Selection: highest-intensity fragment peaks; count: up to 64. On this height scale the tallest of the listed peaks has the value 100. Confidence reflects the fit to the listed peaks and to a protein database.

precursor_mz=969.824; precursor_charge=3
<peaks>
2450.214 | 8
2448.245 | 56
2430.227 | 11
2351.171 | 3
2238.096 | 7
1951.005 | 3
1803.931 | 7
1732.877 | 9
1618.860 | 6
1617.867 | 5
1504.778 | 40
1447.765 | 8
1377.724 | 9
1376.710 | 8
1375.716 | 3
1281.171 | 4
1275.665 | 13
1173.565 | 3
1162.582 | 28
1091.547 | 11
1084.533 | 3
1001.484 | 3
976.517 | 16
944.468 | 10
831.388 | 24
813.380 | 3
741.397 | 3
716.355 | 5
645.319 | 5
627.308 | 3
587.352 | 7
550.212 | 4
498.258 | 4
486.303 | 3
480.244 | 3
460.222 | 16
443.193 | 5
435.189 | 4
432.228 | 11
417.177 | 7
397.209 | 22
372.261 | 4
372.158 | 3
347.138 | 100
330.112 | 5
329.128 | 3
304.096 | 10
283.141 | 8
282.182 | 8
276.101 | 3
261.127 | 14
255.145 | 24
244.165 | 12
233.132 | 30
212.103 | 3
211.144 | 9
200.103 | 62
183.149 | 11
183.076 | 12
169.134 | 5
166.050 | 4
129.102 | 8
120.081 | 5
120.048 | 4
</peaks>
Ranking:
- AQM(+15.99)LPLADTFADIGATIADNFQTNKPK, 99%
Theoretical neutral mass: 2906.4484 Da | Explained intensity: 82% | Protein match: Phosphopentomutase (drm, P46353) | Location: 358-384 | Order not fixed by the main ion series: A1-Q2, D8-T9, N20-Q22, P26-K27
Identified fragments:
y2: 244.165
y3: 372.261
y4: 486.303
y5: 587.352
y8: 976.517
y9: 1091.547
y10: 1162.582
y11: 1275.665
y12: 1376.710
y13: 1447.765
y14: 1504.778
y15: 1617.867
y16: 1732.877
y17: 1803.931
y18: 1951.005
y21: 2238.096
y22: 2351.171
y23: 2448.245
y24^2: 1281.171
b2: 200.103
b3: 347.138
b4: 460.222
b7: 741.397
y1-H2O: 129.102
y8-NH3^2: 480.244
y23-H2O: 2430.227
b2-NH3: 183.076
b3-CH4SO: 283.141
b3-H2O: 329.128
b3-NH3: 330.112
b4-NH3: 443.193
a4: 432.228
int LP-CO: 183.149
int LP: 211.144
int M(+15.99)L-CO: 233.132
int M(+15.99)L: 261.127
int QM(+15.99): 276.101
int PLA: 282.182
int PLAD: 397.209
int ADTF: 435.189
int PLADT: 498.258
imm. F: 120.081
y12 M+1: 1377.724
y15 M+1: 1618.860

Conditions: The sample material stems from Bacillus subtilis subsp. subtilis str. 168. Experimental condition: strain: 168. enzyme=trypsin. Spectra from Q Exactive.